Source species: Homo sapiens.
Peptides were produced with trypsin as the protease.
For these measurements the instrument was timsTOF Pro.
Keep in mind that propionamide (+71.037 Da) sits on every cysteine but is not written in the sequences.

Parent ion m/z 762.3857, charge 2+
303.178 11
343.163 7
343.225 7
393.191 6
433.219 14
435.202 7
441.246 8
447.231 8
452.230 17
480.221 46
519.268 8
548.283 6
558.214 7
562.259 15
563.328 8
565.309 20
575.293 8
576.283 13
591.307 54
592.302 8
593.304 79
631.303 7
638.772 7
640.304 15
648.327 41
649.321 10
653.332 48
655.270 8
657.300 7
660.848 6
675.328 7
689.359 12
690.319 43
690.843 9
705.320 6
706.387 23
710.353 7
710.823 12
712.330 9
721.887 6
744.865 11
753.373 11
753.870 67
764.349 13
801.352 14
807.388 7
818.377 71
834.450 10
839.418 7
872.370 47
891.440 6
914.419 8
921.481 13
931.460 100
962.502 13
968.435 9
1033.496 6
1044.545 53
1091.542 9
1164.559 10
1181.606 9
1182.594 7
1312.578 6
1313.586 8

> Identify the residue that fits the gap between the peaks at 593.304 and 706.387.
The observed gap, 113.083, agrees with the residue mass of leucine or isoleucine (L/I), 113.084.

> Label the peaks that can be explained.
343.163 b3+ | 433.219 y4+ | 480.221 b4+ | 562.259 y5+ | 565.309 a5+ | 575.293 b5-H2O+ | 576.283 b5-NH3+ | 591.307 y10++ | 593.304 b5+ | 648.327 y11++ | 675.328 b12++ | 689.359 b6-NH3+ | 690.319 y6+ | 706.387 b6+ | 753.373 precursor-H2O++ | 753.870 precursor-NH3++ | 801.352 y7-NH3+ | 818.377 y7+ | 834.450 b7+ | 931.460 y8+ | 962.502 b8+ | 1044.545 y9+ | 1091.542 b9+ | 1181.606 y10+

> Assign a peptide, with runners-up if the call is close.
DLNHLLQQESGNR [secure]

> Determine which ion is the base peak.
Ion y8+ is the peak at m/z 931.460: the last 8 residues (LQQESGNR), charge 1+.